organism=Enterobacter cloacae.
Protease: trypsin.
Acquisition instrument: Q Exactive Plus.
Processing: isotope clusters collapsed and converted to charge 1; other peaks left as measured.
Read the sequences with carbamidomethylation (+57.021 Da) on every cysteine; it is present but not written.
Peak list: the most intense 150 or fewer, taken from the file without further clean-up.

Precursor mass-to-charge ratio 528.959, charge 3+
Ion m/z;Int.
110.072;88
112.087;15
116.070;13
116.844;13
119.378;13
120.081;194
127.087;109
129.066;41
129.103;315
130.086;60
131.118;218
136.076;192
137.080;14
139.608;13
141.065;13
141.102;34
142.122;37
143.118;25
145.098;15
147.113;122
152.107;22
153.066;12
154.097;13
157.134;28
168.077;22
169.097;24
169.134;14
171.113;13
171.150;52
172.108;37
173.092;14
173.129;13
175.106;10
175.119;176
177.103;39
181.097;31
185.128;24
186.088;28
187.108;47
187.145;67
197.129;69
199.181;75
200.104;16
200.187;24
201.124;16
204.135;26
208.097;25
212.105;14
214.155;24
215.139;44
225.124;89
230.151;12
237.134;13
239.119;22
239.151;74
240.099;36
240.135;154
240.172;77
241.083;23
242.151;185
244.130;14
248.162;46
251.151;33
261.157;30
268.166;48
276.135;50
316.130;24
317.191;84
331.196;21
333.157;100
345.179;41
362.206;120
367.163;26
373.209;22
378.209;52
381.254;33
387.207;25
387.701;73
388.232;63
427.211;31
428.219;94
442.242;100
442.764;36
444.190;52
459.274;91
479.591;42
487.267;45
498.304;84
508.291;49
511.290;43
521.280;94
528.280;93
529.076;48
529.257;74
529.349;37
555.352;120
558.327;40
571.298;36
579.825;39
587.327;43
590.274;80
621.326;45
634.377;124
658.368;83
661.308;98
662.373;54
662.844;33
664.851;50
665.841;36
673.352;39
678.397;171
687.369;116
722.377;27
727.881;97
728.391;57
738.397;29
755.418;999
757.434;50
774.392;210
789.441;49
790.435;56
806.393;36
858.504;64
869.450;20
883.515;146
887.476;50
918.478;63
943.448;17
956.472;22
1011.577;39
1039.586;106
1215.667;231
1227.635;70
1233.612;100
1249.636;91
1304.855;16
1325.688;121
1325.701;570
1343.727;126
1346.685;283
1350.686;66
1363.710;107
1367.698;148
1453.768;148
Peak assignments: y7+ at 755.418, y11+ at 1215.667, imm(F) at 120.081, b2+ at 242.151, y1+ at 175.119, y8+ at 883.515, y12+ at 1343.727, internal QGF at 333.157, y4-NH3+ at 442.242, y13-NH3++ at 727.881, y4+ at 459.274, b2-NH3+ at 225.124, y6+ at 658.368, y3+ at 388.232, y7++ at 378.209, y5+ at 587.327, y10++ at 579.825, y9+ at 1011.577, y7-NH3+ at 738.397, a2+ at 214.155, imm(R-NH3) at 112.087
Interpretation: LQQGFQKPAQAVNR (prob. 99%)
Chemical formula: C69H113N23O20 | Calculated mass: 1583.8532 Da | Matched intensity: 28% | Observed mass: 1583.855 Da | Specificity: one end was not made by the enzyme